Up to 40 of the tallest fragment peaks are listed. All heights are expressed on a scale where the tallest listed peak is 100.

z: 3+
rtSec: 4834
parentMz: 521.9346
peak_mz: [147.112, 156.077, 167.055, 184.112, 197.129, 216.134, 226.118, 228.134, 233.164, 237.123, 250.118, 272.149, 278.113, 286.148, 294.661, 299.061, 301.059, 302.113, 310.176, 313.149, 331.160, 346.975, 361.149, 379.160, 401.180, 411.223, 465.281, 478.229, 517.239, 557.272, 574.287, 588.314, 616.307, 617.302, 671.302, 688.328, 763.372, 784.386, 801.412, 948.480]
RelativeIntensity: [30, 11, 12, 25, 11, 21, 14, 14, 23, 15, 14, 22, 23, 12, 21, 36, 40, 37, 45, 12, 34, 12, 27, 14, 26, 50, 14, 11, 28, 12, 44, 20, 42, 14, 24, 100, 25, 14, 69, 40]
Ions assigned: 147.11: y1, 310.18: y2, 411.22: y3, 574.29: y4, 688.33: y5, 801.41: y6, 948.48: y7, 216.13: b2, 331.16: b3, 517.24: b4, 616.31: b5, 763.37: b6, 671.30: y5-NH3, 784.39: y6-NH3, 313.15: b3-H2O, 250.12: b4-H2O++, 588.31: a5, 228.13: internal-IN, 278.11: internal-NY, 302.11: internal-DW, 361.15: internal-NYT-H2O, 379.16: internal-NYT, 401.18: internal-DWV
Assignment: SKDWVFINYTYK
Certainty: 50%
Next best: SKDWVFLNYTYK (confidence 50%)
Observed mass: 1562.782 Da

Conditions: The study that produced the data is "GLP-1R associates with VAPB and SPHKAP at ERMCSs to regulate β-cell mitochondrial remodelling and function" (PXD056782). The sample material stems from Rattus norvegicus. Protease for the digest: trypsin. The instrument was Q Exactive, and the fragmentation method was HCD.